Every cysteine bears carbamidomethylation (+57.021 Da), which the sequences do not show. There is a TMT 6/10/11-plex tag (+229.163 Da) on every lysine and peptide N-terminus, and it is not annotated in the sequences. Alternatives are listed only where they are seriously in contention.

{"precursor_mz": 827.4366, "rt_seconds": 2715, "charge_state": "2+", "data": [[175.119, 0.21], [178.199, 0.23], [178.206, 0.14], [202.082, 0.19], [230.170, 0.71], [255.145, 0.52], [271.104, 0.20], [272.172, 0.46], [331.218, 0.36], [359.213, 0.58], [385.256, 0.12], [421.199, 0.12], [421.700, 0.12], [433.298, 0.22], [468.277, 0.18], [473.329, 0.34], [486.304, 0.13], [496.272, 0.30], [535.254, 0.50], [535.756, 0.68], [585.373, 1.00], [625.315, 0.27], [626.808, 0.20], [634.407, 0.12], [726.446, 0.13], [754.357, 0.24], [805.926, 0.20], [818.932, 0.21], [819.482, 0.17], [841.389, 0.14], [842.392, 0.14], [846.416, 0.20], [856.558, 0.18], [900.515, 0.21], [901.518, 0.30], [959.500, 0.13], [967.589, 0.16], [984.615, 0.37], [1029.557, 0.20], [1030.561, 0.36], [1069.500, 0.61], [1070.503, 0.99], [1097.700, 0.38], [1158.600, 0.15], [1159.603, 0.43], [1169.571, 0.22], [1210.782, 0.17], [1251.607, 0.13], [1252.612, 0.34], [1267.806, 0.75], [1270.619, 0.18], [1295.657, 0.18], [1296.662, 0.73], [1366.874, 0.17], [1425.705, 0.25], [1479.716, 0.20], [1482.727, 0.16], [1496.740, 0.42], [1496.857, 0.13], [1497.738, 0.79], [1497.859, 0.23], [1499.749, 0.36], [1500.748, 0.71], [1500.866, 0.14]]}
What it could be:
1) EHEESLDVTIPR (prob. 99%)
Intensity explained: 37%; Bonds covered: 10 of 11; Neutral mass: 1652.859 Da
Peaks accounted for:
y1 175.12
cleaved tag 230.17
y2-NH3 255.15
y2 272.17
a1 331.22
b1 359.21
y3 385.26
a2 468.28
y4 486.30
b2 496.27
b7(2+) 535.25
y5 585.37
b3 625.32
b4 754.36
b5 841.39
b5 isotope 842.39
y8 900.52
y9 1029.56
b7 1069.50
y10 1158.60
b9-H2O 1251.61
y11 1295.66

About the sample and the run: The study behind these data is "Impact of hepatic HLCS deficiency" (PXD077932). Derived from Mus musculus. Sample conditions: run type: fraction series; material: liver; genotype: Hlcs floxed; time: 24 h fasted; tmt mix: eGFP-injected control and iCre-injected Hlcs liver knockout; fraction: 3. enzyme=trypsin. Spectra were acquired by HCD fragmentation; the instrument was Orbitrap Fusion Lumos.